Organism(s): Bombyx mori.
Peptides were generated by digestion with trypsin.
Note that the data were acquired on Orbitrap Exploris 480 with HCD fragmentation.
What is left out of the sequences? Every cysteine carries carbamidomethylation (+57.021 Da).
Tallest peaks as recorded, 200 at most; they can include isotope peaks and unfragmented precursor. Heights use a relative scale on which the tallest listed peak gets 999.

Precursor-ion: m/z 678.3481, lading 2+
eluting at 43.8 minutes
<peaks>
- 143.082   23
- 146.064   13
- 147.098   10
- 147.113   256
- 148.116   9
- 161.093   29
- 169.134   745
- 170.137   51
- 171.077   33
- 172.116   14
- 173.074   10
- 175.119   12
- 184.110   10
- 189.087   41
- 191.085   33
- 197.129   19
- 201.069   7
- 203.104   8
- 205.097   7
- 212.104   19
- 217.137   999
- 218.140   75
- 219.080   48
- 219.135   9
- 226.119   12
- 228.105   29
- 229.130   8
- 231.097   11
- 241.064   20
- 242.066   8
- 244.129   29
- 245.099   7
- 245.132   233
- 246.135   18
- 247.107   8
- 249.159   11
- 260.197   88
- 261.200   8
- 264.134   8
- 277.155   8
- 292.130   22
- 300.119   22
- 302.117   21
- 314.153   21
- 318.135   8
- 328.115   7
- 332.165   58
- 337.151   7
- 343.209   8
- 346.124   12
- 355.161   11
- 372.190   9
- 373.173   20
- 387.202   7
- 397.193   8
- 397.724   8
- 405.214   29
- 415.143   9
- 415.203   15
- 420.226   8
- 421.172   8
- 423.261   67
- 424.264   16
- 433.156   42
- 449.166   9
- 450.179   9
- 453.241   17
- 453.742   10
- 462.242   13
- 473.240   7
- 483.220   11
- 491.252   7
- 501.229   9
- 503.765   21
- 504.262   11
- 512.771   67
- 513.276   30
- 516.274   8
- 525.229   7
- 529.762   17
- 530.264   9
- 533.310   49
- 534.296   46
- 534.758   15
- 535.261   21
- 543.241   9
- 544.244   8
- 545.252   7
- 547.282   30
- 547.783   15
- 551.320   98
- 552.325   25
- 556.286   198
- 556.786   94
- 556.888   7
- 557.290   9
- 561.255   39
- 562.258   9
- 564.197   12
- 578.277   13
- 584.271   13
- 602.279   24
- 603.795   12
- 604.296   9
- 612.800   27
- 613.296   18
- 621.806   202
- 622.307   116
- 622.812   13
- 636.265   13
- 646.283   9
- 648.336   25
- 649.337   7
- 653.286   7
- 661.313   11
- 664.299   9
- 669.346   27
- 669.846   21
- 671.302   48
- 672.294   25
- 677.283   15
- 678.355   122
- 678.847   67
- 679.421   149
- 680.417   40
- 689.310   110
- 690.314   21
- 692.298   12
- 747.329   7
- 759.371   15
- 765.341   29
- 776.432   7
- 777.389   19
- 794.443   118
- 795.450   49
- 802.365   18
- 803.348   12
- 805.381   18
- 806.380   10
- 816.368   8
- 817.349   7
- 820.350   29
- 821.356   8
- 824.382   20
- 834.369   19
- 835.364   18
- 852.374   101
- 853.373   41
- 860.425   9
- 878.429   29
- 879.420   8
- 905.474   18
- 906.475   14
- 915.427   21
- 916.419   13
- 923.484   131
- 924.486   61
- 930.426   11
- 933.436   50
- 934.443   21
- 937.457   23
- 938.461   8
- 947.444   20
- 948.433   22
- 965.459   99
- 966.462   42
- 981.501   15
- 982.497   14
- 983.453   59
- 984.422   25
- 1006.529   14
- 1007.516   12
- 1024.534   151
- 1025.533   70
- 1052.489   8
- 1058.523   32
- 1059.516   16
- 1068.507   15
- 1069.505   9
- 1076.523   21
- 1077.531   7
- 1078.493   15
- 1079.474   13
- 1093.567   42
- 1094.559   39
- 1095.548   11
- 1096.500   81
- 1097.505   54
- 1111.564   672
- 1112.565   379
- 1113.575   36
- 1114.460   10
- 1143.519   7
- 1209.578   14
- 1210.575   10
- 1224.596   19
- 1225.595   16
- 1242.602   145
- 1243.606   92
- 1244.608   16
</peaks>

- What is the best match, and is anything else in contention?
    IMSTEDKQYLK | very high, 99%

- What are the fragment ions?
  147.113 (y1), 148.116 (y1 iso1), 161.093 (ST-CO internal), 171.077 (ST-H2O internal), 189.087 (ST internal), 191.085 (MS-CO internal), 201.069 (MS-H2O internal), 203.104 (TE-CO internal), 217.137 (a2), 218.140 (a2 iso1), 219.080 (MS internal), 231.097 (TE internal), 244.129 (DK internal), 245.132 (b2), 246.135 (b2 iso1), 249.159 (YL-CO internal), 260.197 (y2), 261.200 (y2 iso1), 264.134 (QY-CO internal), 277.155 (YL internal), 292.130 (QY internal), 314.153 (b3-H2O), 328.115 (TED-H2O internal), 332.165 (b3), 346.124 (TED internal), 355.161 (EDK-H2O internal), 372.190 (DKQ internal), 373.173 (EDK internal), 397.724 (y6^2), 405.214 (QYL internal), 415.203 (b4-H2O), 420.226 (KQY internal), 423.261 (y3), 424.264 (y3 iso1), 433.156 (STED internal), 453.241 (y7-H2O^2), 453.742 (y7-H2O^2 iso1), 462.242 (y7^2), 501.229 (EDKQ internal), 503.765 (y8-H2O^2), 504.262 (y8-H2O^2 iso1), 512.771 (y8^2), 513.276 (y8^2 iso1), 533.310 (y4-H2O), 534.296 (y4-NH3), 547.282 (y9-H2O^2), 547.783 (y9-H2O^2 iso1), 551.320 (y4), 552.325 (y4 iso1), 556.286 (y9^2), 556.786 (y9^2 iso1), 557.290 (y9^2 iso2), 612.800 (y10-H2O^2), 613.296 (y10-H2O^2 iso1), 621.806 (y10^2), 622.307 (y10^2 iso1), 622.812 (y10^2 iso2), 669.346 (p-H2O^2), 669.846 (p-H2O^2 iso1), 776.432 (y6-H2O), 794.443 (y6), 795.450 (y6 iso1), 805.381 (b7), 806.380 (b7 iso1), 905.474 (y7-H2O), 906.475 (y7-H2O iso1), 915.427 (b8-H2O), 923.484 (y7), 924.486 (y7 iso1), 933.436 (b8), 934.443 (b8 iso1), 1006.529 (y8-H2O), 1024.534 (y8), 1025.533 (y8 iso1), 1068.507 (a9), 1069.505 (a9 iso1), 1078.493 (b9-H2O), 1079.474 (b9-NH3), 1096.500 (b9), 1097.505 (b9 iso1), 1111.564 (y9), 1112.565 (y9 iso1), 1113.575 (y9 iso2), 1209.578 (b10), 1210.575 (b10 iso1), 1224.596 (y10-H2O), 1225.595 (y10-H2O iso1), 1242.602 (y10), 1243.606 (y10 iso1), 1244.608 (y10 iso2)